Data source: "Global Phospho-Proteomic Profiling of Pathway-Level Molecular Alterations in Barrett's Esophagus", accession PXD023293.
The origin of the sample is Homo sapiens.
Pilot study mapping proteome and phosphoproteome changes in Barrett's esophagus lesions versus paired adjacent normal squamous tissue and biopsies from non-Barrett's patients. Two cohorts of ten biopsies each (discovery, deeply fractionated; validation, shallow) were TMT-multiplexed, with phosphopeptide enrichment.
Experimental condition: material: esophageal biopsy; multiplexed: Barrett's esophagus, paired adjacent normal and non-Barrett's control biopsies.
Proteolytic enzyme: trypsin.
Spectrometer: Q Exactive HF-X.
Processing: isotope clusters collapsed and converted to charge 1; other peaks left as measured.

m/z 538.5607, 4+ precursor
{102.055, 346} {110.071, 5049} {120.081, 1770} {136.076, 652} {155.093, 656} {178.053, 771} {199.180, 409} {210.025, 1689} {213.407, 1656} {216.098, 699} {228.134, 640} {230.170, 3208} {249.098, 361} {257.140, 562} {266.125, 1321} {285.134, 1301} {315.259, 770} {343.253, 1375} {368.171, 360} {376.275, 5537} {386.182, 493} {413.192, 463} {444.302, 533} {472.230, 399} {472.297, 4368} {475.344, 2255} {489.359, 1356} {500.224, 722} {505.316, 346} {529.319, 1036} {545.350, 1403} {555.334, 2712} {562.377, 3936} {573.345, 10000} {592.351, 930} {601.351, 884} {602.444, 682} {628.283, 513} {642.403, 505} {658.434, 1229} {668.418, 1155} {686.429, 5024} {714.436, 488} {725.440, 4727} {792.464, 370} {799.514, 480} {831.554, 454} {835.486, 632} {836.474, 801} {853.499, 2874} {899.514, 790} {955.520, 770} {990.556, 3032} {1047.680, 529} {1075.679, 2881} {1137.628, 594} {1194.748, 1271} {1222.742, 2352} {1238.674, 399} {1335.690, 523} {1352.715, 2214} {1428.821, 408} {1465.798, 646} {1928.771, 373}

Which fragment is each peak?
102.055: E immonium, 110.071: H immonium, 120.081: F immonium, 136.076: Y immonium, 216.098: int NT, 228.134: int IN, 230.170: tag ion, 257.140: int FH-CO, 266.125: int HQ, 285.134: int FH, 315.259: a1, 343.253: b1, 368.171: int TFH-H2O, 376.275: y1, 386.182: int TFH, 413.192: int FHQ, 444.302: a2, 472.297: b2, 475.344: y2, 500.224: int NTFH, 545.350: a3, 555.334: b3-H2O, 562.377: y3, 573.345: b3, 658.434: a4, 668.418: b4-H2O, 686.429: b4, 725.440: y4, 799.514: b5, 835.486: y5-H2O, 836.474: y5-NH3, 853.499: y5, 990.556: y6, 1137.628: y7, 1238.674: y8, 1335.690: y9-NH3, 1352.715: y9, 1465.798: y10

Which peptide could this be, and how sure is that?
(tmt)-IETIINTFHQYSVK(tmt), high

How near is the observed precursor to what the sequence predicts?
Calc. m/z 538.5608, error -0.2 ppm.

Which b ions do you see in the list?
b1, b2, b3, b4 and b5.

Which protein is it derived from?
Protein S100-A9 (S100A9, P06702), residues 12 to 25.

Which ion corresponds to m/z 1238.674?
For m/z 1238.674, the assignment is y8: the last 8 residues (TFHQYSVK), charge 1+.